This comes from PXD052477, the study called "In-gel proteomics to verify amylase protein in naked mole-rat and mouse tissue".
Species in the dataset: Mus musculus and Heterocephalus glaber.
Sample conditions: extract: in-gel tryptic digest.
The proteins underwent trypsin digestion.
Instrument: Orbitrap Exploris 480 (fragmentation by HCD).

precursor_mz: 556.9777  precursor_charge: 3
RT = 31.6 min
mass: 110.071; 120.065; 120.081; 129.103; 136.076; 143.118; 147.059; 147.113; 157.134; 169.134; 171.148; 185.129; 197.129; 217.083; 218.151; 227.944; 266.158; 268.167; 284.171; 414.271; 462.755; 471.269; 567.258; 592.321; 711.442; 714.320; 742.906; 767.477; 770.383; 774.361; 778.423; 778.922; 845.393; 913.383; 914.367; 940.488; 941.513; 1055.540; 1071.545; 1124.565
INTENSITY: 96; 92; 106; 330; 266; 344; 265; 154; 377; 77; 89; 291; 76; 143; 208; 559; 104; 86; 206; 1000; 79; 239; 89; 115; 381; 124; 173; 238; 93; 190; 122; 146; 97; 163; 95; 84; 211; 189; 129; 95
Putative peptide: IASTLKDNDPSIPVAK [high, 99%]
Modifications: none
Molecular formula: C73H125N19O25
Mass error: +1.1 ppm
Share of listed intensity explained: 48%
Source protein: Protein disulfide-isomerase A4 (PDIA4, G5BET1)
Position in protein: 102-117
Organism: Heterocephalus glaber
Residues the ladder does not order: S3-L5, K6-D9, S11-I12, P13-V14
Peaks accounted for: 147.113 (y1) | 218.151 (y2) | 414.271 (y4) | 711.442 (y7) | 592.321 (y11 2+) | 742.906 (y14 2+) | 778.423 (y15 2+) | 185.129 (b2) | 1055.540 (b10) | 129.103 (y1-H2O) | 1124.565 (b11-H2O) | 157.134 (a2) | 169.134 (internal-PV-CO) | 197.129 (internal-PV) | 268.167 (internal-PVA) | 778.922 (y15 2+ iso1)